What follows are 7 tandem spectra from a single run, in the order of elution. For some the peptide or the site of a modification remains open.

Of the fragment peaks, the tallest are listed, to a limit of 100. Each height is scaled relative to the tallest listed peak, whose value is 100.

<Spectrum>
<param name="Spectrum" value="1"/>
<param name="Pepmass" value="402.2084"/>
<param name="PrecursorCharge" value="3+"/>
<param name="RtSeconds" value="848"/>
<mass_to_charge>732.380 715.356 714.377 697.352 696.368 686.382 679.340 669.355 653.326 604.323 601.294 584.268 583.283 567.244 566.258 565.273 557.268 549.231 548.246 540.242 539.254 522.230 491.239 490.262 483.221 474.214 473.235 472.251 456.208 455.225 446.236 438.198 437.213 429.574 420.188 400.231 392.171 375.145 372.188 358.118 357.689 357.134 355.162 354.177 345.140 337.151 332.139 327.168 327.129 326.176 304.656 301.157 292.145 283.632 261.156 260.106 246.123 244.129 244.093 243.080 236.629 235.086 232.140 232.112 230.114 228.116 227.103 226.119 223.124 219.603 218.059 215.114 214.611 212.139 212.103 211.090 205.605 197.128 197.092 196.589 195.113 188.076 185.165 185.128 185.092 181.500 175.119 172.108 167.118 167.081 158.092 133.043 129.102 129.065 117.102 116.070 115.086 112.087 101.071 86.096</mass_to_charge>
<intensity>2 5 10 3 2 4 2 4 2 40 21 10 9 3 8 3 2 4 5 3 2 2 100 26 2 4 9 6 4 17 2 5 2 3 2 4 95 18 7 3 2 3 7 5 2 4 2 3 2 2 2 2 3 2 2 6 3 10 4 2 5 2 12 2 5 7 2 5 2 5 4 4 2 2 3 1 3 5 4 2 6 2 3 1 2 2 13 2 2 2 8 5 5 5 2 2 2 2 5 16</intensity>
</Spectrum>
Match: KDQTQIVC(cam)GR, 0.99
Order not fixed by the main ion series: K1-D2
Labelled peaks:
491.239 → y4
392.171 → y3
604.323 → y5
601.294 → b5
375.145 → y3-NH3
455.225 → b4-H2O
86.096 → Imm-L/I
175.119 → y1
232.140 → y2
584.268 → b5-NH3
714.377 → b6
244.129 → b2
473.235 → b4
583.283 → b5-H2O
158.092 → y1-NH3
355.162 → b3-NH3
228.116 → b4-H2O^2+
372.188 → b3
260.106 → internal-VC(cam)
354.177 → b3-H2O
715.356 → y6-NH3
133.043 → Imm-C(cam)
101.071 → Imm-Q
226.119 → b2-H2O
230.114 → internal-QT
456.208 → b4-NH3
218.059 → internal-C(cam)G
686.382 → a6
474.214 → y4-NH3
215.114 → y2-NH3
244.093 → internal-DQ
697.352 → b6-NH3
246.123 → y4^2+
292.145 → b5-H2O^2+
212.103 → internal-QT-H2O
327.129 → internal-DQT-H2O
696.368 → b6-H2O
345.140 → internal-DQT
196.589 → y3^2+
732.380 → y6
357.689 → b6^2+
188.076 → y3-NH3^2+
227.103 → b2-NH3
232.112 → internal-VC(cam)-CO
112.087 → Imm-R-NH3

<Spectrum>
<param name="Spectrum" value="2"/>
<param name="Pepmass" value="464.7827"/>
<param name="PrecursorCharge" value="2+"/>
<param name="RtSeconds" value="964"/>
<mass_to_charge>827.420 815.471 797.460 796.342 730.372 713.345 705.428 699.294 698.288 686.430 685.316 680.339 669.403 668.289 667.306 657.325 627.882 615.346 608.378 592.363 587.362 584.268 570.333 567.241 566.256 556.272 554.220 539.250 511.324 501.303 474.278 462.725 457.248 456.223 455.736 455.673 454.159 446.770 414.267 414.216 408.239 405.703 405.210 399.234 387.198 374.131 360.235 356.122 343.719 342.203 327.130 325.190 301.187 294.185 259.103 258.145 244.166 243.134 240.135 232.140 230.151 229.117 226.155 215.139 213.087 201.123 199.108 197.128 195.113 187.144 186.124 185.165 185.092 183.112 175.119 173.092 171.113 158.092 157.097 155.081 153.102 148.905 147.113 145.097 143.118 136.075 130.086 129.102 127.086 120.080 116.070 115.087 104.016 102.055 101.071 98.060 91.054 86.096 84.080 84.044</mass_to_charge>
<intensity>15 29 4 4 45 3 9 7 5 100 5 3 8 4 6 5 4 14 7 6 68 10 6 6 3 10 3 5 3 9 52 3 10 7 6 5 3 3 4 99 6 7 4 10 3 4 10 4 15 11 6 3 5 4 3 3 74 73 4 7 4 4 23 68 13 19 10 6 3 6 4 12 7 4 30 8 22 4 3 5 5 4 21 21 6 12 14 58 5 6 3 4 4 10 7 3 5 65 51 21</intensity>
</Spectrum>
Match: LEVINGKR, 0.99
Order not fixed by the main ion series: G6-K7
Labelled peaks:
686.430 → y6
243.134 → b2
215.139 → a2
587.362 → y5
86.096 → Imm-L/I
474.278 → y4
84.080 → Imm-K-NH3
175.119 → y1
815.471 → y7
84.044 → Imm-E-H2O
343.719 → y6^2+
342.203 → b3
457.248 → y4-NH3
360.235 → y3
102.055 → Imm-E
399.234 → y7-H2O^2+
669.403 → y6-NH3
408.239 → y7^2+
570.333 → y5-NH3
294.185 → y5^2+
158.092 → y1-NH3
797.460 → y7-H2O

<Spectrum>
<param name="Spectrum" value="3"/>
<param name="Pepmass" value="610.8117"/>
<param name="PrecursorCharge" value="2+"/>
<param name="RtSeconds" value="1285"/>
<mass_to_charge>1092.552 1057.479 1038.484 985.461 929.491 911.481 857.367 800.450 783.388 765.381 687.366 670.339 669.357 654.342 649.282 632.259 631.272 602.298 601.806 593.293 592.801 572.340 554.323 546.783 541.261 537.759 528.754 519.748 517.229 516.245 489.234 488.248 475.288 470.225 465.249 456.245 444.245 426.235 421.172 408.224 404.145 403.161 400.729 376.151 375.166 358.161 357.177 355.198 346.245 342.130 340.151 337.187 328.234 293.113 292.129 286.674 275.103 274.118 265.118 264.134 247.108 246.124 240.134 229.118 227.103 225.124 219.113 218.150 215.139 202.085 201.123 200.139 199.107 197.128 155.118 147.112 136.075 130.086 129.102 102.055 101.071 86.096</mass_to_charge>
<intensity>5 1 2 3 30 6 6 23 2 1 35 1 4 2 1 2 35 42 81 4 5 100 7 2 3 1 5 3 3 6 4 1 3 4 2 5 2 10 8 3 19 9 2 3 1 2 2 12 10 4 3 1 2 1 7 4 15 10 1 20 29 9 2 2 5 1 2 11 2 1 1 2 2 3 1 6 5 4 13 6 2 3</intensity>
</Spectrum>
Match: QYEIDPEKAK, 0.99
Order not fixed by the main ion series: none
Labelled peaks:
572.340 → y5
601.806 → parent-H2O^2+
602.298 → parent-NH3^2+
687.366 → y6
631.272 → b5-H2O
929.491 → y8
800.450 → y7
264.134 → a2
404.145 → b3-NH3
275.103 → b2-NH3
129.102 → y1-H2O
355.198 → internal-PEK
218.150 → y2
346.245 → y3
274.118 → b2-H2O
426.235 → internal-PEKA
403.161 → b3-H2O
421.172 → b3
292.129 → b2
147.112 → y1
911.481 → y8-H2O
516.245 → b4-H2O
857.367 → b7-H2O
102.055 → Imm-E
136.075 → Imm-Y
227.103 → internal-PE
1092.552 → y9
456.245 → y8-H2O^2+
528.754 → b9-H2O^2+
286.674 → y5^2+
470.225 → internal-DPEK
130.086 → y1-NH3
342.130 → internal-DPE
669.357 → y6-H2O
340.151 → internal-EID-H2O
86.096 → Imm-L/I
517.229 → b4-NH3
985.461 → b8-H2O
475.288 → y4
546.783 → y9^2+
358.161 → internal-EID
328.234 → y3-H2O
400.729 → y7^2+
632.259 → b5-NH3
200.139 → y2-H2O
465.249 → y8^2+
229.118 → internal-ID
199.107 → internal-PE-CO
101.071 → a1
537.759 → b9^2+
337.187 → internal-PEK-H2O
649.282 → b5
670.339 → y6-NH3
1057.479 → b9-NH3
201.123 → y2-NH3
293.113 → internal-YE
265.118 → internal-YE-CO

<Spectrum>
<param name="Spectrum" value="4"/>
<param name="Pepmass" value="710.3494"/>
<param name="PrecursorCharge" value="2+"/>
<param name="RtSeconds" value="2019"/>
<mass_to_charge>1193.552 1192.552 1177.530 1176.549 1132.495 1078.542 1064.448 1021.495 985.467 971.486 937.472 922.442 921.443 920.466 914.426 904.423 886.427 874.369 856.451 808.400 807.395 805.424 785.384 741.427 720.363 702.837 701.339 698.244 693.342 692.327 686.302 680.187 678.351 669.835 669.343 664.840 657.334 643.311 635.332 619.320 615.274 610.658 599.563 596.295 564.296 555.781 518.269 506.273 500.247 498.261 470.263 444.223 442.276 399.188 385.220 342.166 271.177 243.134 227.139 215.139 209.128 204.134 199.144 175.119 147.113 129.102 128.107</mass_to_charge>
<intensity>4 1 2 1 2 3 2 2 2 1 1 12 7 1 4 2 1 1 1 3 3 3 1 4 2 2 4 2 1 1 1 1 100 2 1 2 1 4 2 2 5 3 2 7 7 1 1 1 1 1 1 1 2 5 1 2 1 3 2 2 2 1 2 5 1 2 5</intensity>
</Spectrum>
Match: IDRDDAVEAM(ox)LR, 0.99
Order not fixed by the main ion series: I1-D2
Labelled peaks:
678.351 → parent-CH4SO^2+
564.296 → y10-CH4SO^2+
596.295 → y10^2+
175.119 → y1
615.274 → b5
914.426 → b8
701.339 → parent-H2O^2+
741.427 → y7-CH4SO
805.424 → y7
985.467 → b9
442.276 → y4-CH4SO
1132.495 → b10
971.486 → y9-CH4SO
506.273 → y4
500.247 → b4
856.451 → y8-CH4SO
785.384 → b7
385.220 → b3
271.177 → y2-NH3
886.427 → a8
920.466 → y8
686.302 → b6

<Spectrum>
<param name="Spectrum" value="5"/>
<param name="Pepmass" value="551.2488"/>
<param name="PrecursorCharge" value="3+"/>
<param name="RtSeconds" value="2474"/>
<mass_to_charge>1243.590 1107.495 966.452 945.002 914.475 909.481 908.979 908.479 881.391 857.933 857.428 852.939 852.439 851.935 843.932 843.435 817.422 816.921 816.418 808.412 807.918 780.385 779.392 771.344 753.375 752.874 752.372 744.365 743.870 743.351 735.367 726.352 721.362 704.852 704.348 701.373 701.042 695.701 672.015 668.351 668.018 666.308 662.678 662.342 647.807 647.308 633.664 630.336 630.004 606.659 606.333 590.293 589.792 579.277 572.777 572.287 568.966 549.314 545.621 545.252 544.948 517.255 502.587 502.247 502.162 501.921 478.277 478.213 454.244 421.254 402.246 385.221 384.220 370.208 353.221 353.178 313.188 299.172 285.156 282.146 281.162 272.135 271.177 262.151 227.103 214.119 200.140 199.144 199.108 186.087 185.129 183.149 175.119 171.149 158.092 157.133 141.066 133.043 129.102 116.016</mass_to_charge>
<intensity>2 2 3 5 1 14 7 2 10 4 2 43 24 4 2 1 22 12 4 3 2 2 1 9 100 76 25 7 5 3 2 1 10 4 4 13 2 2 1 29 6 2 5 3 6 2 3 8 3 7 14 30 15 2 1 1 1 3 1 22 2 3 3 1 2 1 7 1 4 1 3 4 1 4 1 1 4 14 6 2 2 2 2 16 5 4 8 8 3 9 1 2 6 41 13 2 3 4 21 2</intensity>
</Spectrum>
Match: RDIC(cam)PEC(cam)DGAGFVR, 0.90
Order not fixed by the main ion series: R1-D2, P5-E6, F12-V13
Labelled peaks:
545.252 → b4
606.333 → y6
158.092 → y1-NH3
721.362 → y7
881.391 → y8
771.344 → b6
478.277 → y4
175.119 → y1
385.221 → b3
133.043 → Imm-C(cam)
517.255 → a4
549.314 → y5
743.351 → a6
272.135 → b2
1107.495 → y10
421.254 → y3
Likely interfering peptide: VVNALAKPIDGRGEISTSESR, charge 4, m/z 550.55; its peaks: b2 199.144, y2 262.151, b3 313.188, y5 579.277, y6 666.308, y7 779.392

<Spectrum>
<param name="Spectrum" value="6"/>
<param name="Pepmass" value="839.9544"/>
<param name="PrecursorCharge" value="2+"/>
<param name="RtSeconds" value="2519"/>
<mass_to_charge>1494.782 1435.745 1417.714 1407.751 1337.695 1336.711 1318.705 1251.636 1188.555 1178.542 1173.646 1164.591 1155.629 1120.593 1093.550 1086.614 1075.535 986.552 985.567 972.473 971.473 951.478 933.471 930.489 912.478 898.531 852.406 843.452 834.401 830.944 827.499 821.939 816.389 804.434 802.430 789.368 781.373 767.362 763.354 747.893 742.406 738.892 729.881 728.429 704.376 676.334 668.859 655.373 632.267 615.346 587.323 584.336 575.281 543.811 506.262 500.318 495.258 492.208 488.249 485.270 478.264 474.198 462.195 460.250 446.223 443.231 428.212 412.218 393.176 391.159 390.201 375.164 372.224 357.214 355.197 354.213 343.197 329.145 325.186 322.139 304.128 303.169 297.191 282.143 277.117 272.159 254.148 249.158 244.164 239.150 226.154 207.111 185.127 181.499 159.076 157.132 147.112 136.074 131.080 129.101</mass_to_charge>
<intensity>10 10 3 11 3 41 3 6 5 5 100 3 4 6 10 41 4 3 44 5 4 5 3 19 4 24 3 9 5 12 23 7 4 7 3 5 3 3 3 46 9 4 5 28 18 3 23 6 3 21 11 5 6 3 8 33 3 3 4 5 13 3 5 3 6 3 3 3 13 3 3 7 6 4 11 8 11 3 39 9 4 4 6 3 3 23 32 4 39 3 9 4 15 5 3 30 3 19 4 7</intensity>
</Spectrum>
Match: ALSAYSTSAVIDKQPK, 0.99
Order not fixed by the main ion series: none
Labelled peaks:
1173.646 → y11
747.893 → y14^2+
985.567 → y9
1086.614 → y10
1336.711 → y12
325.186 → b4-H2O
244.164 → y2
500.318 → y4
254.148 → b3-H2O
157.132 → a2
728.429 → y6
898.531 → y8
668.859 → y12^2+
272.159 → b3
827.499 → y7
615.346 → y5
136.074 → Imm-Y
704.376 → y13^2+
185.127 → b2
478.264 → a5
830.944 → parent-H2O^2+
587.323 → y11^2+
343.197 → b4
355.197 → y3-NH3
1407.751 → y13
1435.745 → b14
1494.782 → y14
322.139 → internal-SAY
226.154 → y2-H2O
506.262 → b5
354.213 → y3-H2O
804.434 → y15^2+
129.101 → y1-H2O
372.224 → y3
575.281 → b6-H2O
834.401 → b9-H2O
485.270 → internal-IDKQ
951.478 → b10
738.892 → y14-H2O^2+
488.249 → b5-H2O
304.128 → internal-SAY-H2O
131.080 → internal-SA-CO
357.214 → internal-IDK
1155.629 → y11-H2O
543.811 → y10^2+
763.354 → b8-H2O
676.334 → b7-H2O
159.076 → internal-SA
147.112 → y1
852.406 → b9
1318.705 → y12-H2O
933.471 → b10-H2O
781.373 → b8

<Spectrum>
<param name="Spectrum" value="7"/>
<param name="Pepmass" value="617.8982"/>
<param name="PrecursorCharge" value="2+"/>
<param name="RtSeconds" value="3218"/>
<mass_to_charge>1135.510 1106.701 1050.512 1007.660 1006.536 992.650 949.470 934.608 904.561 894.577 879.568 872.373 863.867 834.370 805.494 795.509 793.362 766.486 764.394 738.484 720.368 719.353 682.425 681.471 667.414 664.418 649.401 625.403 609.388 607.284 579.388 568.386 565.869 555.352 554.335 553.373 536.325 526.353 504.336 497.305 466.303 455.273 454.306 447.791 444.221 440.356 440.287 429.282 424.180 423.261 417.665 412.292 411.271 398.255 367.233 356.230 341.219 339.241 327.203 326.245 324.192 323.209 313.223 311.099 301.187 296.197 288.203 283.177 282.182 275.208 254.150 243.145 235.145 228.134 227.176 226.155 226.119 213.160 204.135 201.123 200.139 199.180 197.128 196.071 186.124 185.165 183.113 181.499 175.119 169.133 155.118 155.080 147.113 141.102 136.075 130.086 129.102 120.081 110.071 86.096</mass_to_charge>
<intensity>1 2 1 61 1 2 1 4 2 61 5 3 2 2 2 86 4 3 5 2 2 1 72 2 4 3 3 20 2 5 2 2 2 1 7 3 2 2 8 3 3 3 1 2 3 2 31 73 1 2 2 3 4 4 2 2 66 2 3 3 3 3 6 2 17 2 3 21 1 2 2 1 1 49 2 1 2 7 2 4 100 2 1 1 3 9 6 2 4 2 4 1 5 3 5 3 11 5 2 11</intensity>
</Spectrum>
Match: none found

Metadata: Sample origin: Lathyrus oleraceus. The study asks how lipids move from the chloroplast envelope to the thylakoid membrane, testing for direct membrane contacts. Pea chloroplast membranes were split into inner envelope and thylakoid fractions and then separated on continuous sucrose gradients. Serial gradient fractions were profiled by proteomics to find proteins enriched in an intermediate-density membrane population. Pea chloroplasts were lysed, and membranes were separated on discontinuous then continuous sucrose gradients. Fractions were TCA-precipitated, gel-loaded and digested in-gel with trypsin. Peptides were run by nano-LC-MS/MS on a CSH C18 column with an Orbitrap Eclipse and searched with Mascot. Recorded for this sample: material: chloroplast membrane fraction; extract: sucrose gradient membrane fraction, in-gel tryptic digest. For digestion, trypsin was used. Data were collected on Orbitrap Eclipse.